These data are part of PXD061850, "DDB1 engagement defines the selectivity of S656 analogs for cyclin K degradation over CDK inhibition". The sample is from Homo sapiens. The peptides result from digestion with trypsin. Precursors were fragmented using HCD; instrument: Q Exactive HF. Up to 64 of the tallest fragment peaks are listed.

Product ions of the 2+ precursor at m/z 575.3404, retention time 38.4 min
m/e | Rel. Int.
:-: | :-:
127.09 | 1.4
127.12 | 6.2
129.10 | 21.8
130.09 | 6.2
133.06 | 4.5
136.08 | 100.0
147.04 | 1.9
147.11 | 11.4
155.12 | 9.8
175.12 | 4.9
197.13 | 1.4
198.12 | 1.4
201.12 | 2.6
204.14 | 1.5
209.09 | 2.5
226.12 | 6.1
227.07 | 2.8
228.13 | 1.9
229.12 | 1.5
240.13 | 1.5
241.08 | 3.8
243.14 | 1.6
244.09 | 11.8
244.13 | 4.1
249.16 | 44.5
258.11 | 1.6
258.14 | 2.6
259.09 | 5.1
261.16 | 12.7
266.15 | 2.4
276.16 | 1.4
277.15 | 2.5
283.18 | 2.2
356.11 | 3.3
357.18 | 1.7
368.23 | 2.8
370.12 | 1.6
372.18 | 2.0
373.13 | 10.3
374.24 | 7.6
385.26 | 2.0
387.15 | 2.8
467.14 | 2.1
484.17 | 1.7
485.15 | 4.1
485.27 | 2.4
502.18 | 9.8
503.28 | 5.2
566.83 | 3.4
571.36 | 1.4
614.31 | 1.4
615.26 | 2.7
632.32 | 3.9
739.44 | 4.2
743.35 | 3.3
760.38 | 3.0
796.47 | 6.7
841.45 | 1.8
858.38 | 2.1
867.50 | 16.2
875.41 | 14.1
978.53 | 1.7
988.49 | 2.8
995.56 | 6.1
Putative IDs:
1. [Delta:H(2)C(2)]-KQAGPASVPLR | 85%
Modifications: an acetaldehyde adduct on the N-terminus
Theoretical neutral mass: 1148.6666 Da
Error: -0.3 ppm
Bonds covered: 7 of 10
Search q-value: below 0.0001
Precursor neutral mass: 1148.666 Da
Order taken from the database: P5-A6, S7-V8, P9-L10
Fragment ions: [(127.12, "a1"), (155.12, "b1"), (175.12, "y1"), (266.15, "b2-17"), (283.18, "b2"), (368.23, "y3-17"), (385.26, "y3"), (566.83, "precursor-17^2"), (571.36, "y5"), (739.44, "y7"), (796.47, "y8"), (867.50, "y9"), (978.53, "y10-17"), (995.56, "y10")]